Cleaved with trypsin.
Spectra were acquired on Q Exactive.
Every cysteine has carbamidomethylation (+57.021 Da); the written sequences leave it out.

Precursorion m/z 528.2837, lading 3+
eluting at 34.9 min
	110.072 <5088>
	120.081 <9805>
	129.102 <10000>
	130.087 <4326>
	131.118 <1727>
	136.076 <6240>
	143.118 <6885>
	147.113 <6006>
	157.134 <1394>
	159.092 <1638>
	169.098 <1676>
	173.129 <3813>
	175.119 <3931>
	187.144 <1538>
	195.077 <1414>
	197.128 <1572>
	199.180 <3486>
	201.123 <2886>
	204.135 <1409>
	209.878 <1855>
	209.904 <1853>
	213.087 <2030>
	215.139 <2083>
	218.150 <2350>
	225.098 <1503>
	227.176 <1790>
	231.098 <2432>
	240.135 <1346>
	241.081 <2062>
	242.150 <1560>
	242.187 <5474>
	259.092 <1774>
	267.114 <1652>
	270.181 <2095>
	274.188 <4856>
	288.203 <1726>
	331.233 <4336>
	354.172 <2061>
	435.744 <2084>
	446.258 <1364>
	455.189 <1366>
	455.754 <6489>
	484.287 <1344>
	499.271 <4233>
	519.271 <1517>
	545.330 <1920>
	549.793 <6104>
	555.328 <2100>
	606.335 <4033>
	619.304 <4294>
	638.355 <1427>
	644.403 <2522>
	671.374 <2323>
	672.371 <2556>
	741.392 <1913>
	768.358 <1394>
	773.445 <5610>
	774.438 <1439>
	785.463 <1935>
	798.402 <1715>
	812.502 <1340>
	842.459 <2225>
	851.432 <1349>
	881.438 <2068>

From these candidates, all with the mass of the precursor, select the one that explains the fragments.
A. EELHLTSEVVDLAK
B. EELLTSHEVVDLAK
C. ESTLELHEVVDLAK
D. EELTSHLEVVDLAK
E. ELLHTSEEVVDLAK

B. Per candidate, the matched b and y ions number 9 for A, 12 for B, 8 for C, 9 for D and 7 for E.

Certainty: firm
Peak identities: imm. H at 110.072, y1-H2O at 129.102, y1-NH3 at 130.087, y1 at 147.113, y2-NH3 at 201.123, y2 at 218.150, a2 at 231.098, b2-H2O at 241.081, b2 at 259.092, y3 at 331.233, b3-H2O at 354.172, y4 at 446.258, internal TSHE at 455.189, y8++ at 455.754, y9++ at 499.271, y5 at 545.330, y10++ at 549.793, y11++ at 606.335, y6 at 644.403, y7 at 773.445